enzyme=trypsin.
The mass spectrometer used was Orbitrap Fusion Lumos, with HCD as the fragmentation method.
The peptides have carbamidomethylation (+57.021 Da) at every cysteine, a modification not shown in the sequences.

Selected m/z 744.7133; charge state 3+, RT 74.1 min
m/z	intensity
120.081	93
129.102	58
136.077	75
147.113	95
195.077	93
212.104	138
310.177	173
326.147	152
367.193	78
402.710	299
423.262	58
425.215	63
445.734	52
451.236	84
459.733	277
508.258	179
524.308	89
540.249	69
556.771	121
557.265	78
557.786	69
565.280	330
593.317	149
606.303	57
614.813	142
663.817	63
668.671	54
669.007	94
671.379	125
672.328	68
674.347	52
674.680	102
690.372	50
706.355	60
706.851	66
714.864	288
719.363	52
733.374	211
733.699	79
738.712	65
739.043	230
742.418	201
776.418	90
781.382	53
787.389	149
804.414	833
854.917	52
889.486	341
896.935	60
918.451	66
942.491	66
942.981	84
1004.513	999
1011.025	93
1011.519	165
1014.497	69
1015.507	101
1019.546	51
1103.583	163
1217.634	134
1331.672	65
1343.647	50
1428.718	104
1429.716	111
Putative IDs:
  NPHRDLAPNNVDFAFTLYK 0.99
Mods: none; Elemental formula: C102H150N28O29; Calculated monoisotopic mass: 2231.1124 Da; Precursor mass error: +2.6 ppm; Intensity explained: 86%; Precursor neutral mass: 2231.118 Da; Order not shown by the fragments: N1-P2, R4-L6
Peak assignments:
| m/z | ion |
|---|---|
| 1004.513 | y(8) |
| 804.414 | b(7) |
| 889.486 | y(7) |
| 565.280 | b(10)^2 |
| 402.710 | b(7)^2 |
| 714.864 | y(12)^2 |
| 739.043 | prec-NH3^3 |
| 733.374 | b(6) |
| 742.418 | y(6) |
| 508.258 | b(9)^2 |
| 310.177 | y(2) |
| 1011.519 | y(17)^2 M+1 |
| 1103.583 | y(9) |
| 326.147 | internal PNN |
| 787.389 | b(7)-NH3 |
| 614.813 | b(11)^2 |
| 212.104 | b(2) |
| 1217.634 | y(10) |
| 671.379 | y(5) |
| 556.771 | b(10)-NH3^2 |
| 1429.716 | y(12) M+1 |
| 1428.718 | y(12) |
| 674.680 | y(17)^3 M+1 |
| 1015.507 | b(9) |
| 147.113 | y(1) |
| 195.077 | b(2)-NH3 |
| 1011.025 | y(17)^2 |
| 120.081 | immonium F |
| 776.418 | a(7) |
| 524.308 | y(4) |
| 451.236 | b(8)^2 |
| 367.193 | b(6)^2 |
| 136.077 | immonium Y |
| 672.328 | b(12)^2 |
| 942.491 | y(16)^2 |
| 706.851 | y(12)-NH3^2 M+1 |
| 1331.672 | y(11) |
| 738.712 | prec-H2O^3 |
| 663.817 | b(12)-NH3^2 |
| 425.215 | internal PNNV |
| 706.355 | y(12)-NH3^2 |
| 896.935 | b(16)-NH3^2 |
| 129.102 | y(1)-H2O |
| 423.262 | y(3) |
| 606.303 | b(11)-NH3^2 |
| 781.382 | b(14)^2 |
| 674.347 | y(17)^3 |
| 854.917 | b(15)^2 |
| 1343.647 | b(12) |
| 690.372 | internal PHRDLA |